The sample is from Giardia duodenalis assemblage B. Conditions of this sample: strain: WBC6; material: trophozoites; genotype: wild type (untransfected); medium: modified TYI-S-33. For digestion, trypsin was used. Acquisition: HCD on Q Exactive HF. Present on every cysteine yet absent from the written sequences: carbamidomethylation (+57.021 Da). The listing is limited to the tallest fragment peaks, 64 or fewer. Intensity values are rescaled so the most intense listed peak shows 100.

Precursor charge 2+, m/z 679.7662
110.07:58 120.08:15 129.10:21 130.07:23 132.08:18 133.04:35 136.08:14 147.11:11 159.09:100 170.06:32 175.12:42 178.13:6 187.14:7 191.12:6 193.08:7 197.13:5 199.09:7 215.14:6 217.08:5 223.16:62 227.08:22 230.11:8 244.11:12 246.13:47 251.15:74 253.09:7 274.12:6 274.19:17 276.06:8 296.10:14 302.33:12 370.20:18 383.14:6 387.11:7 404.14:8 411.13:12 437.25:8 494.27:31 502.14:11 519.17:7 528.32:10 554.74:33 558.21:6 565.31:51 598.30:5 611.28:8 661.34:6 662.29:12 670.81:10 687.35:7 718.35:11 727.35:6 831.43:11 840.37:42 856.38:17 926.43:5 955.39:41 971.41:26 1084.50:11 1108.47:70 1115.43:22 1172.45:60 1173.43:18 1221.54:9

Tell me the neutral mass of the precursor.
1357.518 Da, i.e. (m/z − 1.00728) × 2.

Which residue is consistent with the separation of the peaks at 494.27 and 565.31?
Here the gap is 71.04, a match for alanine (A) with its residue mass of 71.04.

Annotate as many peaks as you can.
133.04 Imm-C(cam) | 136.08 Imm-Y | 159.09 Imm-W | 175.12 y1 | 244.11 b2 | 274.19 y2 | 404.14 b3 | 437.25 y3 | 494.27 y4 | 519.17 b4 | 558.21 y9++ | 565.31 y5 | 840.37 y7 | 955.39 y8 | 1115.43 y9 | 1172.45 y10

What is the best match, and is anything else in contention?
WGCDCDAGYVR
Assignment confidence: 99%
Another precursor seems to contribute: HLHDEEEFFR/2 at m/z 679.81, with 251.15 b2 | 598.30 y4 | 856.38 y6 | 971.41 y7 | 1108.47 y8